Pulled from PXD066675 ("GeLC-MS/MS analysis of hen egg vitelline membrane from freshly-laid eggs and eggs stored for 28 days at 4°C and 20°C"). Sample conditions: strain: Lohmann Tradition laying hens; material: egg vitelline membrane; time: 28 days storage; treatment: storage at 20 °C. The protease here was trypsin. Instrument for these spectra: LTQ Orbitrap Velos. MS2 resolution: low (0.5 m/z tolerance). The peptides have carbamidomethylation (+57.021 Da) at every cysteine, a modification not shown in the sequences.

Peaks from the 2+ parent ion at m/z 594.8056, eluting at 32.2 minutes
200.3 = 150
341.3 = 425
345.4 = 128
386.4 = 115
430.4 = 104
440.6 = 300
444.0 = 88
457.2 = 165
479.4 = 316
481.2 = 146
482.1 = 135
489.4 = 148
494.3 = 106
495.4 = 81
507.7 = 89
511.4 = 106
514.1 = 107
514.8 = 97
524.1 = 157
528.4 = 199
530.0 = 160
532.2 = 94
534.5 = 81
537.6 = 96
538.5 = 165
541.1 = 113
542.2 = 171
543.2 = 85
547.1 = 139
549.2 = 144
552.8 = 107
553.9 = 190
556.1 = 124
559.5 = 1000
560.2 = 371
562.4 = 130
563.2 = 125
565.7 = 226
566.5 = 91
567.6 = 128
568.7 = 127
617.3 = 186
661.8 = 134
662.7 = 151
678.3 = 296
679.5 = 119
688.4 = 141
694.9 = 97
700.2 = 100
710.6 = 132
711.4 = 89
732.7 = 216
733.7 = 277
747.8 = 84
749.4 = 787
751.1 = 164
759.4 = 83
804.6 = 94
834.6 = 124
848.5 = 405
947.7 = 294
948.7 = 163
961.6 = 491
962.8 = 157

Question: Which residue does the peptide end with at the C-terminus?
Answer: That is lysine (K).

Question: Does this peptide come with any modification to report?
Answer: No reportable modification.

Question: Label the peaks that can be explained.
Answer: {"479.4": "y4", "678.3": "y6", "749.4": "y7", "848.5": "y8", "961.6": "y9", "341.3": "b3", "440.6": "b4", "511.4": "b5", "710.6": "b7", "494.3": "b5-NH3", "200.3": "a2", "962.8": "y9 isotope"}

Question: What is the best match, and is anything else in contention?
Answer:
#1 NILVAAQGDCK (confidence 0.98)